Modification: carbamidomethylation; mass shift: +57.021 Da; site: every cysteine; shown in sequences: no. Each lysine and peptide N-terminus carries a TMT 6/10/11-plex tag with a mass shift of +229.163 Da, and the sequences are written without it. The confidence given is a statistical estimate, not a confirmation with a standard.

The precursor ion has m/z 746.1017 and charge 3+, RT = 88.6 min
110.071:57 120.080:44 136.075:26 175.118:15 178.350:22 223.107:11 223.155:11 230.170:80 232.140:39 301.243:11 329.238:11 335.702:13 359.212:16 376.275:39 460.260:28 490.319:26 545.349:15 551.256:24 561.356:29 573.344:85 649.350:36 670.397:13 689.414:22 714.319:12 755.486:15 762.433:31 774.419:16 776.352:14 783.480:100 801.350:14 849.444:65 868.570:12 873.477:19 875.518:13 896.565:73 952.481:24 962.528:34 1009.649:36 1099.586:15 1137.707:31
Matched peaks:
mz,ion
110.071,Imm-H
230.170,intact tag
359.212,b_1
376.275,y_1
460.260,b_2
490.319,y_2
545.349,a_3
561.356,y_3
573.344,b_3
670.397,b_4
689.414,y_4
755.486,a_5
783.480,b_5
849.444,y_5
868.570,a_6
896.565,b_6
962.528,y_6
1009.649,b_7
1099.586,y_7
1137.707,b_8
Top candidate: ETLPLLLQHLCQANK, very strong, 99%
Mods: only the fixed ones
Chemical formula: C94[13C]8H172N24[15N]2O27S
Matched intensity: 66%
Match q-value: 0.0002
From protein: MMS19 nucleotide excision repair protein homolog (Mms19, Q9D071)
Residues: 572-586
Taxon: Mus musculus

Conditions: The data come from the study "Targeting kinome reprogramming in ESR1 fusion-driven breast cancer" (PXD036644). Organisms in this study: Homo sapiens and Mus musculus. Recorded for this sample: material: patient-derived xenograft tumor; clinical group: ER-positive breast cancer; fraction: 04. Proteins were digested with trypsin. The mass spectrometer used was LTQ Orbitrap, with HCD as the fragmentation method.